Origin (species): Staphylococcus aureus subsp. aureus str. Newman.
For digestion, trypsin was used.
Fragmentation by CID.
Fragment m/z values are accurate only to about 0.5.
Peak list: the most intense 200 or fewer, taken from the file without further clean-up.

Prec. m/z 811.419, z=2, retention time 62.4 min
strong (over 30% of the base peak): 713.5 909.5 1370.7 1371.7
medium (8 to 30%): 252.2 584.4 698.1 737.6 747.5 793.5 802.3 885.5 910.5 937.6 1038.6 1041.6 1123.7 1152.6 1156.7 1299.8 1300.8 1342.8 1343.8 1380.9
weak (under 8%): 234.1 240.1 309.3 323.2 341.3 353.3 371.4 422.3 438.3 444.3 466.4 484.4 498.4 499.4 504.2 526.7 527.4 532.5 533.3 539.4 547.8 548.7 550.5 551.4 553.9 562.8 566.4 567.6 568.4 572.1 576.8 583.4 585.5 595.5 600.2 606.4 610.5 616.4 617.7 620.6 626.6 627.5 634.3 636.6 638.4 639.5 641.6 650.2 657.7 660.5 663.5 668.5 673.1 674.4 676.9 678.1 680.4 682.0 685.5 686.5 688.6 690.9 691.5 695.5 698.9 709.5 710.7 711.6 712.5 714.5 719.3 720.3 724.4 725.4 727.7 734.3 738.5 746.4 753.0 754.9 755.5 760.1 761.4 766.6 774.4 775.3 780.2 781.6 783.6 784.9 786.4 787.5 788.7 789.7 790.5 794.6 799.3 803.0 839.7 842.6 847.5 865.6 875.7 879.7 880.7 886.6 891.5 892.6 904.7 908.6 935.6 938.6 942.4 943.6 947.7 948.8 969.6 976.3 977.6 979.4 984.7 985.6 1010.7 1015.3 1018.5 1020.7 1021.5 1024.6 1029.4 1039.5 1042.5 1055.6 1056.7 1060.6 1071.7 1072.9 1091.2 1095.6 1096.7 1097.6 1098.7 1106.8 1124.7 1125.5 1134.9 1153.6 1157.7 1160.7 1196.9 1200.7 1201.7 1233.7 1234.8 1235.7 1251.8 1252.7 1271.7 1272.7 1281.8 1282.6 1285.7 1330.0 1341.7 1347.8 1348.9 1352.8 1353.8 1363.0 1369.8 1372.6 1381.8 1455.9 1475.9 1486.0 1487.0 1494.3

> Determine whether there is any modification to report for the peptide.
Yes. Modification(s): a heavy SILAC label on R1 and a heavy SILAC label on K16.

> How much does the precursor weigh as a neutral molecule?
The expression (m/z − 1.00728) × 2 evaluates to 1620.823 Da.

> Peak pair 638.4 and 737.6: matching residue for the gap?
That is a gap of 99.2, so it matches valine (V) (residue mass 99.1).

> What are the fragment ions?
252.2 -> y2 | 323.2 -> y3 | 584.4 -> y6 | 713.5 -> y7 | 885.5 -> y9 | 984.7 -> y10 | 1055.6 -> y11 | 1156.7 -> y12 | 466.4 -> b4 | 638.4 -> b6 | 737.6 -> b7 | 909.5 -> b9 | 1038.6 -> b10 | 1095.6 -> b11 | 1152.6 -> b12 | 1299.8 -> b13 | 1370.7 -> b14 | 695.5 -> y7-H2O | 1380.9 -> y14-H2O | 1352.8 -> b14-H2O | 539.4 -> a5 | 709.5 -> a7 | 1271.7 -> a13 | 1342.8 -> a14 | 802.3 -> precursor-H2O++ | 585.5 -> y6 iso1 | 639.5 -> b6 iso1 | 714.5 -> y7 iso1 | 738.5 -> b7 iso1 | 886.6 -> y9 iso1 | 910.5 -> b9 iso1 | 985.6 -> y10 iso1 | 1039.5 -> b10 iso1 | 1056.7 -> y11 iso1 | 1096.7 -> b11 iso1 | 1153.6 -> b12 iso1 | 1157.7 -> y12 iso1 | 1300.8 -> b13 iso1 | 1371.7 -> b14 iso1

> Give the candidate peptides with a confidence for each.
R(+10.01)GLETAVGDEGGFAPK(+8.01) [0.99]

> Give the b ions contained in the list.
b4, b6, b7, b9, b10, b11, b12, b13 and b14.

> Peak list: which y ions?
y2, y3, y6, y7, y9, y10, y11 and y12.

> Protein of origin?
Enolase (eno, A6QF85), residues 198 to 213.

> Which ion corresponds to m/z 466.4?
Ion b4 is the peak at m/z 466.4: the first 4 residues (RGLE), charge 1+.